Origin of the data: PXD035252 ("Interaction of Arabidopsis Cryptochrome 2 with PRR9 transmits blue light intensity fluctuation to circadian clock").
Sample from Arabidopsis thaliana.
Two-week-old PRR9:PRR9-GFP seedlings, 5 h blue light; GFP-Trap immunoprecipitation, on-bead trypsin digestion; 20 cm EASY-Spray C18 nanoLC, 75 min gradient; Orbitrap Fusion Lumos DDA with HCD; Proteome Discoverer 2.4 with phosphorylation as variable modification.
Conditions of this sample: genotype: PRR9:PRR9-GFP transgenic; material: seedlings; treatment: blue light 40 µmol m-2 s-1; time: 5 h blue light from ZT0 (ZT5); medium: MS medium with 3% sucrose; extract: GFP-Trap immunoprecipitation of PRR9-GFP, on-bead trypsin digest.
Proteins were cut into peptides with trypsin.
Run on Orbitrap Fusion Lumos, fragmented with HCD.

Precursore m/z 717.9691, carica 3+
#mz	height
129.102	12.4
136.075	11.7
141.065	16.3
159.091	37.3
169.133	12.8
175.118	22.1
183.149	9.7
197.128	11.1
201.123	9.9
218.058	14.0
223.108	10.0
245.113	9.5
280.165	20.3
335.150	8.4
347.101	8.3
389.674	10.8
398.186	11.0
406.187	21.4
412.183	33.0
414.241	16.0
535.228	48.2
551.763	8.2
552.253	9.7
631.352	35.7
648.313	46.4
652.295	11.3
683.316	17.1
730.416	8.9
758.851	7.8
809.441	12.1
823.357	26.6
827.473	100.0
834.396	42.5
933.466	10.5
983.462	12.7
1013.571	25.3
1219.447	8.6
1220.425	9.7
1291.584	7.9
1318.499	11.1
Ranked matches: {"GC(+57.02)EEC(+57.02)PKNEDVWLEAC(+57.02)R": 0.99}
Modifications: carbamidomethylation on C2, carbamidomethylation on C5 and carbamidomethylation on C16; Precursor error: +1.6 ppm; Share of listed intensity explained: 38%; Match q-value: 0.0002; Observed mass: 2150.885 Da; Order taken from the database: G1-C2, E4-C5, P6-K7, N8-D10
Fragment annotation:
immonium W	159.091
y_1	175.118
b_2	218.058
y_2	335.150
b_3	347.101
y_3	406.187
y_4	535.228
y_5	648.313
y_12^2	758.851
y_6	834.396
y_7	933.466
b_10	1219.447
y_10	1291.584
b_11	1318.499